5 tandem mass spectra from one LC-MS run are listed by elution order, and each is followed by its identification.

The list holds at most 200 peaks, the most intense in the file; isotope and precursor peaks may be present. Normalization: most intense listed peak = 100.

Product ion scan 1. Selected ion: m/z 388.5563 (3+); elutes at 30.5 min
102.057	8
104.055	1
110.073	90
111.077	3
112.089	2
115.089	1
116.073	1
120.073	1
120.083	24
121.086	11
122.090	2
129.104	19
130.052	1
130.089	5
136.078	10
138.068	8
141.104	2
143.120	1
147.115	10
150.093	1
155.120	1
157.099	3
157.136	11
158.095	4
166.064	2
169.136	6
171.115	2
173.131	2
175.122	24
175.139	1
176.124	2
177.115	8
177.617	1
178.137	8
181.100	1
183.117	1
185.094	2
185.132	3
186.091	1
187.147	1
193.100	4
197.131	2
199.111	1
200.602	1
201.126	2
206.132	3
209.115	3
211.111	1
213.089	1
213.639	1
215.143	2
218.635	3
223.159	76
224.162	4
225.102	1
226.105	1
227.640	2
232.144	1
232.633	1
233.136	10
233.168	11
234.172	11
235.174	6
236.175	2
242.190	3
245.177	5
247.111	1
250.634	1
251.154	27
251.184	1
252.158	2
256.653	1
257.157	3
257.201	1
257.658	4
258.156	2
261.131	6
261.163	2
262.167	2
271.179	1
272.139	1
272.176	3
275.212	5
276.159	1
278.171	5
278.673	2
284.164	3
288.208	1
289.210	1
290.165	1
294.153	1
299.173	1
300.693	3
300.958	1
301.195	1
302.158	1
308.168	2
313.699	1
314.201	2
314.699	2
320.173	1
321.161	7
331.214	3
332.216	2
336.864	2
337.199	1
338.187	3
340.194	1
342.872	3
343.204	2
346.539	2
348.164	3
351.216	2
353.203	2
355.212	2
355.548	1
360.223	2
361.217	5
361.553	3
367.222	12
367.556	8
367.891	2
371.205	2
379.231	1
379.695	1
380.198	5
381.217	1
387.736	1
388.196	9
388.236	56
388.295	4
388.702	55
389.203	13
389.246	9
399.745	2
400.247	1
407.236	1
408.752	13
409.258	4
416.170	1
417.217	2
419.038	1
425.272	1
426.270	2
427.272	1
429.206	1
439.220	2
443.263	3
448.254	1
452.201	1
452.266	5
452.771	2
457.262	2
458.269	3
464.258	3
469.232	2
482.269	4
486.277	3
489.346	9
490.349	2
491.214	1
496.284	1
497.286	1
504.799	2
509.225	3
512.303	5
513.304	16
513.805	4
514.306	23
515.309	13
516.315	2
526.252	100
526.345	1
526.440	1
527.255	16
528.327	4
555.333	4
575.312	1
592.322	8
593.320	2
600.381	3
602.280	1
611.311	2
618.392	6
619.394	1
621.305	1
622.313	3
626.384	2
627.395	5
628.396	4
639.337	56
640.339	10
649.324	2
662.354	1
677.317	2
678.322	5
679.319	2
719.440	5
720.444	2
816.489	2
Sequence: M(+15.99)LSPTETLKK
Probability correct: 90%
Stretches of unproven order: M1-L2, T7-L8
Annotation: 147.12 y_1+, 275.21 y_2+, 489.35 y_4+, 245.18 y_4++, 618.39 y_5+, 719.44 y_6+, 360.22 y_6++, 816.49 y_7+, 408.75 y_7++, 452.27 y_8++, 261.13 b_2+, 348.16 b_3+, 129.10 y_1-H2O+, 130.09 y_1-NH3+, 257.20 y_2-H2O+, 600.38 y_5-H2O+, 300.69 y_5-H2O++, 351.22 y_6-H2O++, 399.75 y_7-H2O++, 443.26 y_8-H2O++, 197.13 b_2-CH4SO+, 284.16 b_3-CH4SO+, 381.22 b_4-CH4SO+, 482.27 b_5-CH4SO+, 611.31 b_6-CH4SO+, 233.14 a_2+, 367.22 precursor-CH4SO+++, 102.06 immonium E, 104.06 immonium M, 301.20 y_5-H2O++ isotope, 367.56 precursor-CH4SO+++ isotope, 367.89 precursor-CH4SO+++ 2nd isotope, 400.25 y_7-H2O++ isotope, 452.77 y_8++ isotope, 490.35 y_4+ isotope, 619.39 y_5+ isotope, 720.44 y_6+ isotope

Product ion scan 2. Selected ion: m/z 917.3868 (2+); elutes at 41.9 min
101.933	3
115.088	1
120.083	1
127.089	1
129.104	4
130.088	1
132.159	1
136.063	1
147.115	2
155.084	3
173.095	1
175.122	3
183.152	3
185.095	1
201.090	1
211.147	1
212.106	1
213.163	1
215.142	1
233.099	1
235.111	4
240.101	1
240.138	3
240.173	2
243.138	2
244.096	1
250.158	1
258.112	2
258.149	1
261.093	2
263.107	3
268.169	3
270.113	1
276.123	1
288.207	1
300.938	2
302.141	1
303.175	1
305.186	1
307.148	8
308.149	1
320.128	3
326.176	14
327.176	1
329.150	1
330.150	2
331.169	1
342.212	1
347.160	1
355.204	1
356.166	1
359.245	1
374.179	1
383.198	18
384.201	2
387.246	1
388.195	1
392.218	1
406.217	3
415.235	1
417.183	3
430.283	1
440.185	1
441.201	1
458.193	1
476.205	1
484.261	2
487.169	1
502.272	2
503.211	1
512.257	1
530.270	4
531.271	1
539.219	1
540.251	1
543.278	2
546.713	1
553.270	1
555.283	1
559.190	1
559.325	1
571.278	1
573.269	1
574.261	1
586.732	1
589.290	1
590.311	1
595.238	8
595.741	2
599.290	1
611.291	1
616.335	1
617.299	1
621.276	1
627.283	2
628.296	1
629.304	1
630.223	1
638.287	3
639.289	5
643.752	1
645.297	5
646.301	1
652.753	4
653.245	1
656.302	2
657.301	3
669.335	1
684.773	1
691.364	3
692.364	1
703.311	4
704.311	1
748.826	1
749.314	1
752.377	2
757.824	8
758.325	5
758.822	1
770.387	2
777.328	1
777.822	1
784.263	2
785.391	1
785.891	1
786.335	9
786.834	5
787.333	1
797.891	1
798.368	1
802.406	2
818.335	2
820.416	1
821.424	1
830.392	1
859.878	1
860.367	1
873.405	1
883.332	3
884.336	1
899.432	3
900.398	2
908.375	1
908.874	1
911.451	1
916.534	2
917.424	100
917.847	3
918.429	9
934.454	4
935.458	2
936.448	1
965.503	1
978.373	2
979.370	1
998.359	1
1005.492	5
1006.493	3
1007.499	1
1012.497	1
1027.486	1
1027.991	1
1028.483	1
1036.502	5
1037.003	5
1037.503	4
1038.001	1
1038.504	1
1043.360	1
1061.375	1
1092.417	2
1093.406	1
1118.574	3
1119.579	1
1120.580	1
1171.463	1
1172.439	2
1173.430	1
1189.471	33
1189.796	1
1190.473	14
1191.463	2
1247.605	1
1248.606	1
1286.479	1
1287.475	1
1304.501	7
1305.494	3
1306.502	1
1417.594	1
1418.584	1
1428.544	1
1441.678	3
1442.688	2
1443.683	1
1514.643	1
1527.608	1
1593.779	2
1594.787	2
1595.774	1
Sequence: DFGPLDPNC(+57.02)DC(+57.02)HVC(+57.02)K
Probability correct: 99%
From protein: Queuine tRNA-ribosyltransferase (tgt, A0A1D2LQ71)
Stretches of unproven order: D1-F2
Annotation: 147.12 y_1+, 307.15 y_2+, 406.22 y_3+, 543.28 y_4+, 703.31 y_5+, 818.34 y_6+, 978.37 y_7+, 1092.42 y_8+, 546.71 y_8++, 1189.47 y_9+, 595.24 y_9++, 1304.50 y_10+, 652.75 y_10++, 1417.59 y_11+, 1514.64 y_12+, 757.82 y_12++, 786.34 y_13++, 263.11 b_2+, 320.13 b_3+, 417.18 b_4+, 530.27 b_5+, 645.30 b_6+, 1428.54 b_12+, 1527.61 b_13+, 129.10 y_1-H2O+, 130.09 y_1-NH3+, 1171.46 y_9-H2O+, 1172.44 y_9-NH3+, 586.73 y_9-NH3++, 1286.48 y_10-H2O+, 643.75 y_10-H2O++, 749.31 y_12-NH3++, 777.33 y_13-H2O++, 777.82 y_13-NH3++, 512.26 b_5-H2O+, 627.28 b_6-H2O+, 235.11 a_2+, 502.27 a_5+, 617.30 a_6+, 908.38 precursor-H2O++, 908.87 precursor-NH3++, 127.09 int. GP-CO, 155.08 int. GP, 183.15 int. PL-CO, 211.15 int. PL, 212.11 int. PN, 268.17 int. GPL, 326.18 int. PLD, 383.20 int. GPLD, 487.17 int. DPNC(+57.02), 784.26 int. PNC(+57.02)DC(+57.02)H, 120.08 immonium F, 308.15 y_2+ isotope, 327.18 int. PLD isotope, 384.20 int. GPLD isotope, 531.27 b_5+ isotope, 595.74 y_9++ isotope, 646.30 b_6+ isotope, 704.31 y_5+ isotope, 758.33 y_12++ isotope, 758.82 y_12++ 2nd isotope, 786.83 y_13++ isotope, 787.33 y_13++ 2nd isotope, 979.37 y_7+ isotope, 1190.47 y_9+ isotope, 1287.48 y_10-H2O+ isotope, 1305.49 y_10+ isotope, 1306.50 y_10+ 2nd isotope

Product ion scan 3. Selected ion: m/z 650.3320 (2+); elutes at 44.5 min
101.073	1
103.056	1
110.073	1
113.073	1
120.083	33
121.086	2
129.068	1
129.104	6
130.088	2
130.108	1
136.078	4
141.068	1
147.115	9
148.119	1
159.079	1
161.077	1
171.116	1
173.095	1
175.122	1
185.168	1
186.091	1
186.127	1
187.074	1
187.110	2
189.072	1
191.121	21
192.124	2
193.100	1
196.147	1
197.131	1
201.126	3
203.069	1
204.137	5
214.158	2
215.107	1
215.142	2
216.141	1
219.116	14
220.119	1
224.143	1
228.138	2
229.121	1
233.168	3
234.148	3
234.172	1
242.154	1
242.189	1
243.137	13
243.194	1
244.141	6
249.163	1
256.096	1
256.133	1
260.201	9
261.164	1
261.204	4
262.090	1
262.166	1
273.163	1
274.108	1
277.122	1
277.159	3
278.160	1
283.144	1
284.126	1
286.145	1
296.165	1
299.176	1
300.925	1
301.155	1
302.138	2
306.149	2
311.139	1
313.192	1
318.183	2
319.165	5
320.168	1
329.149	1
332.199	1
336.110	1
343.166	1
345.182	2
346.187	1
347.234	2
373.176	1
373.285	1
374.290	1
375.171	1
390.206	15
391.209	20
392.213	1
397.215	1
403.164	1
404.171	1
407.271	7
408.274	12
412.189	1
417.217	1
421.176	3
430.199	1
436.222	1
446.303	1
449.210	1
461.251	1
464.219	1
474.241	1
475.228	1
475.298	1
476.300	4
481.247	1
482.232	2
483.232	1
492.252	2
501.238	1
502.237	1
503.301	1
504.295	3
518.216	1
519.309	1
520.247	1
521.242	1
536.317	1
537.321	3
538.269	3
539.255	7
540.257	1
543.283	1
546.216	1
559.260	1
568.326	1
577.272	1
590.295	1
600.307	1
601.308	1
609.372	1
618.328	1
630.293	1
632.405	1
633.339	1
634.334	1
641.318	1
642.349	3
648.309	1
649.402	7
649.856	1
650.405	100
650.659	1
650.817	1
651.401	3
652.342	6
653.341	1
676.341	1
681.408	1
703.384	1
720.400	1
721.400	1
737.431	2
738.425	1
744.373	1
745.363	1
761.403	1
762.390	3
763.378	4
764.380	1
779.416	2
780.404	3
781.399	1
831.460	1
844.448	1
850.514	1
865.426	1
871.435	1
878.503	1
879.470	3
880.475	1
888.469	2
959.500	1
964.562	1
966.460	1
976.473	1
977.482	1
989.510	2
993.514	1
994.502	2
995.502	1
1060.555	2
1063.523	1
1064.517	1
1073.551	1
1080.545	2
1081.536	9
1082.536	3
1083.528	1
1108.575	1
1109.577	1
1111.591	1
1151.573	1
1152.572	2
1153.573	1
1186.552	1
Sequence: FASDVQLGYNGK isolated at M+1
Probability correct: 90%
Stretches of unproven order: F1-A2
Annotation: 147.12 y_1+, 204.14 y_2+, 318.18 y_3+, 481.25 y_4+, 538.27 y_5+, 779.42 y_7+, 993.51 y_9+, 1080.55 y_10+, 219.12 b_2+, 306.15 b_3+, 421.18 b_4+, 520.25 b_5+, 648.31 b_6+, 129.10 y_1-H2O+, 130.09 y_1-NH3+, 186.13 y_2-H2O+, 187.11 y_2-NH3+, 301.16 y_3-NH3+, 464.22 y_4-NH3+, 521.24 y_5-NH3+, 634.33 y_6-NH3+, 762.39 y_7-NH3+, 1063.52 y_10-NH3+, 403.16 b_4-H2O+, 502.24 b_5-H2O+, 630.29 b_6-H2O+, 744.37 b_7-NH3+, 191.12 a_2+, 492.25 a_5+, 641.32 precursor-NH3++, 141.07 int. AS-H2O, 159.08 int. AS, 171.12 int. LG, 203.07 int. SD, 214.16 int. QL-CO, 215.11 int. DV, 228.14 int. VQ, 242.15 int. QL, 256.10 int. ASD-H2O, 274.11 int. ASD, 284.13 int. SDV-H2O, 299.18 int. QLG, 302.14 int. SDV, 343.17 int. DVQ, 373.18 int. ASDV, 430.20 int. SDVQ, 101.07 immonium Q, 120.08 immonium F, 136.08 immonium Y, 121.09 immonium F isotope, 130.11 y_1-H2O+ isotope, 148.12 y_1+ isotope, 192.12 a_2+ isotope, 220.12 b_2+ isotope, 404.17 b_4-H2O+ isotope, 1064.52 y_10-NH3+ isotope

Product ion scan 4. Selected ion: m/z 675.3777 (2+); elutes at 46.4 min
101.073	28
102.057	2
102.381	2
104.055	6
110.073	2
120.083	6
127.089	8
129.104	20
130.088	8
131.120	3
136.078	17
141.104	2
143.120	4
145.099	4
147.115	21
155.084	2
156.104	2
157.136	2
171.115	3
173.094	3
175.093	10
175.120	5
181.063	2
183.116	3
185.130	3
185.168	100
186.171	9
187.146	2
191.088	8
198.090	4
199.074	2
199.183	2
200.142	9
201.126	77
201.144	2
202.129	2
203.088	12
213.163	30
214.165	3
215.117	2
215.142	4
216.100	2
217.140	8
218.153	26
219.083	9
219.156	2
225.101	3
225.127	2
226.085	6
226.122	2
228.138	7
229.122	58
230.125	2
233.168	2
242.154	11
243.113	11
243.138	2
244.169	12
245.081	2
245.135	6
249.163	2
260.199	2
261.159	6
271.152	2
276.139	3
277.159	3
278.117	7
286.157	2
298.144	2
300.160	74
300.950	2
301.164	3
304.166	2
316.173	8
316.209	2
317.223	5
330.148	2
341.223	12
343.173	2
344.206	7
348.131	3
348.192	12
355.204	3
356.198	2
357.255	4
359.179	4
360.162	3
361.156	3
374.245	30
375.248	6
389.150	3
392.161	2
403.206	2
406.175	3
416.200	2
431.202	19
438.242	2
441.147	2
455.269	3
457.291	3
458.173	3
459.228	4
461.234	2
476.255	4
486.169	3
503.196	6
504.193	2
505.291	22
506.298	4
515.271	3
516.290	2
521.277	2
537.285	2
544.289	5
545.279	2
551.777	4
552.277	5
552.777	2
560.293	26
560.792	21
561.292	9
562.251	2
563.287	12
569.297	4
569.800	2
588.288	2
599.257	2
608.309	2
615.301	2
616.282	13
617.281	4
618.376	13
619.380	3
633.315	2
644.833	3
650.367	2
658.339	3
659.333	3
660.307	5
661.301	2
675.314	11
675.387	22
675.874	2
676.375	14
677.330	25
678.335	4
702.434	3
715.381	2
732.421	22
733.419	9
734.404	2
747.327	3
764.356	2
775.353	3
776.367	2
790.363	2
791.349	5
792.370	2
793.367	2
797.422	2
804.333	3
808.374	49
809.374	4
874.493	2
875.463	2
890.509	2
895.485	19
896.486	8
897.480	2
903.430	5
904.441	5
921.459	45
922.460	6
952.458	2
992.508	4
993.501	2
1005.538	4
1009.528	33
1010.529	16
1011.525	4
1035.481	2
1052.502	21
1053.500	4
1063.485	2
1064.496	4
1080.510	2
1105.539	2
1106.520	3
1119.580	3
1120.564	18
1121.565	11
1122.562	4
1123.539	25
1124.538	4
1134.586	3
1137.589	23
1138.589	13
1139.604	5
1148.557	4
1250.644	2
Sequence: VIQNYNLMGVAK
Probability correct: 99%
From protein: Enoyl-[acyl-carrier-protein] reductase [NADH] (fabI, A0A1D2KV25)
Stretches of unproven order: V1-I2
Annotation: 147.12 y_1+, 218.15 y_2+, 317.22 y_3+, 374.25 y_4+, 505.29 y_5+, 618.38 y_6+, 732.42 y_7+, 895.49 y_8+, 1009.53 y_9+, 1137.59 y_10+, 569.30 y_10++, 213.16 b_2+, 341.22 b_3+, 455.27 b_4+, 129.10 y_1-H2O+, 130.09 y_1-NH3+, 200.14 y_2-H2O+, 201.13 y_2-NH3+, 992.51 y_9-NH3+, 1120.56 y_10-NH3+, 438.24 b_4-NH3+, 185.17 a_2+, 228.14 int. GVA, 356.20 int. IQN, 359.18 int. NLM, 392.16 int. NYN, 406.18 int. QNY, 416.20 int. NLMG, 101.07 immonium Q, 104.06 immonium M, 136.08 immonium Y, 186.17 a_2+ isotope, 201.14 y_2-H2O+ isotope, 202.13 y_2-NH3+ isotope, 214.17 b_2+ isotope, 219.16 y_2+ isotope, 375.25 y_4+ isotope, 506.30 y_5+ isotope, 569.80 y_10++ isotope, 619.38 y_6+ isotope, 733.42 y_7+ isotope, 896.49 y_8+ isotope, 1010.53 y_9+ isotope, 1011.53 y_9+ 2nd isotope, 1121.57 y_10-NH3+ isotope, 1122.56 y_10-NH3+ 2nd isotope, 1138.59 y_10+ isotope
Apparently also in the isolation window: DIAMLMNSQSNK (2+), giving 229.12 b_2+, 261.16 y_2+, 300.16 b_3+, 348.19 y_3+, 431.20 b_4+, 476.26 y_4+, 544.29 b_5+, 563.29 y_5+, 677.33 y_6+, 808.37 y_7+, 921.46 y_8+, 1052.50 y_9+, 1123.54 y_10+

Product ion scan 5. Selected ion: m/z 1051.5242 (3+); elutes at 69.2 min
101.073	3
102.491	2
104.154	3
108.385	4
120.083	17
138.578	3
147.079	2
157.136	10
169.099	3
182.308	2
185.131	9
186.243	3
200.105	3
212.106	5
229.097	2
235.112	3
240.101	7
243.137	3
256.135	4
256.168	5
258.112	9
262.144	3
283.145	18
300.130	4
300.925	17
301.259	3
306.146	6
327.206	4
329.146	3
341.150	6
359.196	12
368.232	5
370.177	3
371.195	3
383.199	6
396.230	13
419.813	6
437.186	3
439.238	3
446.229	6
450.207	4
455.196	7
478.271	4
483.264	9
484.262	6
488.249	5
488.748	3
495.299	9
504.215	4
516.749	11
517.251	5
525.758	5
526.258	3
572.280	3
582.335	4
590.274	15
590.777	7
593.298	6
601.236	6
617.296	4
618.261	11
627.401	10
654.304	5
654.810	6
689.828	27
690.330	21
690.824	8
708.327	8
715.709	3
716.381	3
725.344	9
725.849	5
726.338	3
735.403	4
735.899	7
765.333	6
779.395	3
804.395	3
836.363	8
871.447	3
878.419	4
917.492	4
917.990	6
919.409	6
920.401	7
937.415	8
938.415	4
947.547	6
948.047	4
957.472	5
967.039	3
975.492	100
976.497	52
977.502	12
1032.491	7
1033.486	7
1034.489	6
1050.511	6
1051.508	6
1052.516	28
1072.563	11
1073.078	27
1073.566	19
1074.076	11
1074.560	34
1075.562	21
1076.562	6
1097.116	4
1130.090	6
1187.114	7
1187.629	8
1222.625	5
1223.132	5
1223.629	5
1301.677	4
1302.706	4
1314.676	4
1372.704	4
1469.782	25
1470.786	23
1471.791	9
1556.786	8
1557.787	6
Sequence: NPENYFATIEQAAFSPANIVPGIDFSPDK
Probability correct: 99%
Stretches of unproven order: N1-P2, I9-F14, N18-I19, G22-I23, D28-K29
Annotation: 262.14 y_2+, 359.20 y_3+, 446.23 y_4+, 593.30 y_5+, 708.33 y_6+, 878.42 y_8+, 975.49 y_9+, 488.25 y_9++, 1074.56 y_10+, 1301.68 y_12+, 1372.70 y_13+, 1469.78 y_14+, 735.40 y_14++, 1556.79 y_15+, 212.11 b_2+, 341.15 b_3+, 455.20 b_4+, 618.26 b_5+, 765.33 b_6+, 836.36 b_7+, 937.42 b_8+, 804.40 y_7-NH3+, 957.47 y_9-H2O+, 437.19 b_4-H2O+, 601.24 b_5-NH3+, 919.41 b_8-H2O+, 920.40 b_8-NH3+, 1032.49 b_9-H2O+, 169.10 int. PA, 200.11 int. QA, 235.11 int. FS, 240.10 int. EQ-H2O, 243.14 int. IE, 256.14 int. SPA, 258.11 int. EQ, 283.15 int. PAN, 306.15 int. AFS, 327.21 int. NIV, 370.18 int. SPAN, 371.20 int. IEQ, 383.20 int. PGID, 396.23 int. PANI, 495.30 int. PANIV, 504.22 int. PENY, 617.30 int. PGIDFS, 101.07 immonium Q, 120.08 immonium F, 488.75 y_9++ isotope, 735.90 y_14++ isotope, 938.42 b_8+ isotope, 976.50 y_9+ isotope, 977.50 y_9+ 2nd isotope, 1033.49 b_9-H2O+ isotope, 1034.49 b_9-H2O+ 2nd isotope, 1075.56 y_10+ isotope, 1076.56 y_10+ 2nd isotope, 1470.79 y_14+ isotope, 1471.79 y_14+ 2nd isotope, 1557.79 y_15+ isotope

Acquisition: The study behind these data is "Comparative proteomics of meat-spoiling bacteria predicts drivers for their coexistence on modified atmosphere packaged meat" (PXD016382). Experimental condition: material: bacterial cells; medium: meat simulation medium; time: exponential growth phase. Proteins were subjected to digestion with trypsin. Setup: Q Exactive HF-X, HCD.